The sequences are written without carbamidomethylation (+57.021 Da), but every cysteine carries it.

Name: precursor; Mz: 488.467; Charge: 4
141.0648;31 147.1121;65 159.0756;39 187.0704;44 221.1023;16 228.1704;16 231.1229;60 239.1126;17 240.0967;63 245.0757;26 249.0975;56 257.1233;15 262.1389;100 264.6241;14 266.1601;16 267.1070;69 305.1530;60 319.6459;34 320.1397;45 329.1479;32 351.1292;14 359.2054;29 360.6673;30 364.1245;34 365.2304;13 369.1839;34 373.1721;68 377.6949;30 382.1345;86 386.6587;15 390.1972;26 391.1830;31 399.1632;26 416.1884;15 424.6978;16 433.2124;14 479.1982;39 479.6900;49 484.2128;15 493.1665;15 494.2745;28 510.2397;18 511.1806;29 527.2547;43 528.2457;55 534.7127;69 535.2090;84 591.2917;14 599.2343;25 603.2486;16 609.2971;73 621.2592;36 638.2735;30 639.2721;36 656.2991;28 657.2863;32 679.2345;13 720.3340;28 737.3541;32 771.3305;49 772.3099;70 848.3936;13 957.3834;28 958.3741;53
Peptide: VKHEDQQQGEDEHQ(deam)DK
P(correct): 99%
Mods: deamidation on Q14
Formula: C78H119N25O34
Intensity explained: 72%
Stretches of unproven order: V1-K2, G9-E10
Ion assignments:
147.1121  y1
159.0756  internal GE-CO
187.0704  internal GE
228.1704  b2
239.1126  internal HE-CO
245.0757  internal ED
249.0975  internal HE-H2O
257.1233  internal QQ
262.1389  y2
264.6241  y4++
266.1601  internal KH
267.1070  internal HE
305.1530  b5++
320.1397  y5-H2O++
329.1479  y5++
360.6673  b6-NH3++
364.1245  internal HED-H2O
365.2304  b3
369.1839  b6++
373.1721  y3-H2O
382.1345  internal HED
386.6587  y6++
391.1830  y3
424.6978  b7-NH3++
433.2124  b7++
479.6900  y8++
484.2128  prec-NH3++++
494.2745  b4
511.1806  internal EDEH
528.2457  y4
534.7127  y9-H2O++
535.2090  y9-NH3++
591.2917  b5-H2O
599.2343  y10-NH3++
609.2971  b5
639.2721  y5-H2O
657.2863  y5
720.3340  b6-NH3
737.3541  b6
772.3099  y6
848.3936  b7-NH3
958.3741  y8

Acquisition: Sample species: Homo sapiens. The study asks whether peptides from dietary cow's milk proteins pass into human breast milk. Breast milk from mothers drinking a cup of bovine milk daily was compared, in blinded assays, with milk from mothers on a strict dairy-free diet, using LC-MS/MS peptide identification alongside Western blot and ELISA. The sample: material: breast milk. The digestion used trypsin. Fragmentation by HCD.